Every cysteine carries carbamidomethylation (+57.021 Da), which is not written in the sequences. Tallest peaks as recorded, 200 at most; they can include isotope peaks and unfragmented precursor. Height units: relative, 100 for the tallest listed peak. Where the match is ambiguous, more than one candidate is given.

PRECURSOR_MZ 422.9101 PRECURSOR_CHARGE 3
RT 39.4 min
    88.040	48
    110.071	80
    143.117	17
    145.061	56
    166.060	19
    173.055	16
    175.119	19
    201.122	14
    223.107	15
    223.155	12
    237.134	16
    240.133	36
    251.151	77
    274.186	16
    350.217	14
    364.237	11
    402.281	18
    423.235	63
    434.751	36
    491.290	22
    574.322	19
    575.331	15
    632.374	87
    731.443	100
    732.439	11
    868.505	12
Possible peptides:
- DGLLHVTEVRK	99%
Mods: none
Elemental formula: C55H95N17O17
Calculated monoisotopic mass: 1265.7092 Da
Precursor error: -0.6 ppm
Bond coverage: 6 of 10
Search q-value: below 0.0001
Precursor neutral mass: 1265.708 Da
Residues the ladder does not order: D1-G2, T7-E8, V9-K11
What each peak is: 88.040 a1 | 110.071 immonium H | 145.061 a2 | 173.055 b2 | 201.122 internal VT | 223.155 internal LH-CO | 237.134 internal HV | 251.151 internal LH | 350.217 internal LHV | 402.281 y3 | 434.751 y7 2+ | 491.290 y8 2+ | 632.374 y5 | 731.443 y6 | 868.505 y7

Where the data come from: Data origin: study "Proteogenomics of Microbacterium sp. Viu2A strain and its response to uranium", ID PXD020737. Species: Microbacterium sp. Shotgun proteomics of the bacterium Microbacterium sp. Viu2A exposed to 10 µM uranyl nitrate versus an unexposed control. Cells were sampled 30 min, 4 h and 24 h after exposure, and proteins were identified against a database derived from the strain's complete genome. Experimental condition: strain: Viu2A. The digestion used trypsin. Analysis was carried out on Q Exactive HF.